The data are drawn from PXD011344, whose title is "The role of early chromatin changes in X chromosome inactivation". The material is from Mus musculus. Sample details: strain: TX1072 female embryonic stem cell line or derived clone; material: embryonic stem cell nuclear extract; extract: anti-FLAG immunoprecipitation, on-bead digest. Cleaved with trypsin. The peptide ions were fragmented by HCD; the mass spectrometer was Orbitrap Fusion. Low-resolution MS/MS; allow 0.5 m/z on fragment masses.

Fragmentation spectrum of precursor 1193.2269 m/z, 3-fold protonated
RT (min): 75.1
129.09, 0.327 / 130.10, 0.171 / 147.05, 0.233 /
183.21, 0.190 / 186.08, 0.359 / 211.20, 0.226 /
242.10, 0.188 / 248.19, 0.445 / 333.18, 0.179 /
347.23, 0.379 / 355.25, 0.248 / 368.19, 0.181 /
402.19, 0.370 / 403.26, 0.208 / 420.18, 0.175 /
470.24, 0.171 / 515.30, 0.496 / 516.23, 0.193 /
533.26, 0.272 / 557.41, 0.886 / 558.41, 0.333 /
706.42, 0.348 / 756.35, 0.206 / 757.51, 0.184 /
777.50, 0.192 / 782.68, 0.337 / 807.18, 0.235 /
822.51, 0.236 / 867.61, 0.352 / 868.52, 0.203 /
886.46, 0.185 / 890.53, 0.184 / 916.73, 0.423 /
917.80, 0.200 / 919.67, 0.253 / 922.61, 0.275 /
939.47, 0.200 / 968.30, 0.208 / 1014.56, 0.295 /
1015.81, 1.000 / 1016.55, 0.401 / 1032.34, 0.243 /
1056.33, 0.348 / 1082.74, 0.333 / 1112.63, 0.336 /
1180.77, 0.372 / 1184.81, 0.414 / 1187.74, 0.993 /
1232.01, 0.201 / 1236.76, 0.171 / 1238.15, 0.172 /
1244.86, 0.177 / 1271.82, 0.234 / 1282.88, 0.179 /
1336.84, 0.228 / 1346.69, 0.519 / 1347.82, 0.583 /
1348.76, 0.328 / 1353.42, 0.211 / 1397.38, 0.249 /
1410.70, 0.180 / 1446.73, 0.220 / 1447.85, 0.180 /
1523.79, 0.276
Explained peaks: 147.05 -> y1 | 248.19 -> y2 | 347.23 -> y3 | 557.41 -> y5 | 756.35 -> y7 | 1014.56 -> y9 | 1271.82 -> y11 | 867.61 -> y15^2+ | 1236.76 -> y21^2+ | 1015.81 -> y26^3+ | 186.08 -> b2 | 333.18 -> b3 | 420.18 -> b4 | 533.26 -> b5 | 822.51 -> b14^2+ | 922.61 -> b16^2+ | 1346.69 -> b23^2+ | 1446.73 -> b25^2+ | 129.09 -> y1-H2O | 1336.84 -> y23-H2O^2+ | 402.19 -> b4-H2O | 515.30 -> b5-H2O | 1032.34 -> y18^2+ or b18^2+ | 558.41 -> y5 iso1
ID: ANFSLPEKCDYMDEVTYGELEKEEAQPIVTK picked at isotope +1
Posterior probability: 60%
Could also be: ANFSLPEKCDYMDEVTYGELEKEEAQ(+0.98)PIVTK (25%)
Protein's organism: Mus musculus
Precursor neutral mass: 3576.659 Da (M+1 peak)